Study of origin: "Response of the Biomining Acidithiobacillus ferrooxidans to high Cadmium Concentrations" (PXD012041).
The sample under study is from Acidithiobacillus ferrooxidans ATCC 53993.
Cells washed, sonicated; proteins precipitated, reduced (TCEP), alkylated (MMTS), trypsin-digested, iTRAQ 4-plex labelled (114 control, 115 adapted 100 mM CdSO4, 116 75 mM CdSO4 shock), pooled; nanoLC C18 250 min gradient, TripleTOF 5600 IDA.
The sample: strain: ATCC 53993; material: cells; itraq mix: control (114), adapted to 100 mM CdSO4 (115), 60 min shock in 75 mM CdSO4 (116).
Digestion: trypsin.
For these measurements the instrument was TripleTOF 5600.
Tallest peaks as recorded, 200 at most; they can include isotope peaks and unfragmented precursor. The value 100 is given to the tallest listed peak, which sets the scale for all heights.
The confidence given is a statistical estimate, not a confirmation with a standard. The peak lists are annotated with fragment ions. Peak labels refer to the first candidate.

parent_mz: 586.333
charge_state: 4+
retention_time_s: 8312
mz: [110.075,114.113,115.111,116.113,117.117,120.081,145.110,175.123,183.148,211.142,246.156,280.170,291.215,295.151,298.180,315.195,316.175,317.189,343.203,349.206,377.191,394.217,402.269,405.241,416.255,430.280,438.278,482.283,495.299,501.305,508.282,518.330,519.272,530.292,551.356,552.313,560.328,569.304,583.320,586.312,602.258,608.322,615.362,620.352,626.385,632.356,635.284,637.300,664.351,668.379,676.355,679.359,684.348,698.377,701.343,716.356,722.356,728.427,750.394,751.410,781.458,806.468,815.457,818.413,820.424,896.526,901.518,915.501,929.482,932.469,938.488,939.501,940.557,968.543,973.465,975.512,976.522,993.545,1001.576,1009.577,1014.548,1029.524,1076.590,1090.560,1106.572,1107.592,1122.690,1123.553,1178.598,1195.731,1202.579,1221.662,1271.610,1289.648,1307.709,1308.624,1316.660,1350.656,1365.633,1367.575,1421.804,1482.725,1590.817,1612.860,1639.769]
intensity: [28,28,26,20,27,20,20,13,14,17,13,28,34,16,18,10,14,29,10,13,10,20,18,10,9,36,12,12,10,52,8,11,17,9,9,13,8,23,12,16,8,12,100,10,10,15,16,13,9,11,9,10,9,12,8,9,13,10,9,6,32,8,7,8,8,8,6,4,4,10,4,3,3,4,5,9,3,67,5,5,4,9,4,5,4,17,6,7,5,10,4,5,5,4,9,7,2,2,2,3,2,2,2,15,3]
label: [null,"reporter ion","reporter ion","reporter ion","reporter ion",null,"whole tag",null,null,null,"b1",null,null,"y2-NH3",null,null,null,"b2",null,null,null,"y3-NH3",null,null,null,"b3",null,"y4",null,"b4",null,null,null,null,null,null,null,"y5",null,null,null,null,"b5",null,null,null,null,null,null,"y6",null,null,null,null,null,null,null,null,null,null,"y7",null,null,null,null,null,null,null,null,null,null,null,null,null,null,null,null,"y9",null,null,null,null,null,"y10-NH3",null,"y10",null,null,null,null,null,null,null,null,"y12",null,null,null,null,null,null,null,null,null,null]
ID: [+144.1021]-TAIANPLPLSINPDIVSAVHR
Certainty: near certain
Other contenders: none close
PTMs: an iTRAQ 4-plex tag on the N-terminus | Elemental formula: C102[13C]3H176N29[15N]O30 | Matched intensity: 41% | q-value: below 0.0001 | Protein's organism: Acidithiobacillus ferrooxidans | Observed mass: 2341.303 Da | Order not shown by the fragments: P6-L9, S10-I11, P13-D14, A18-R21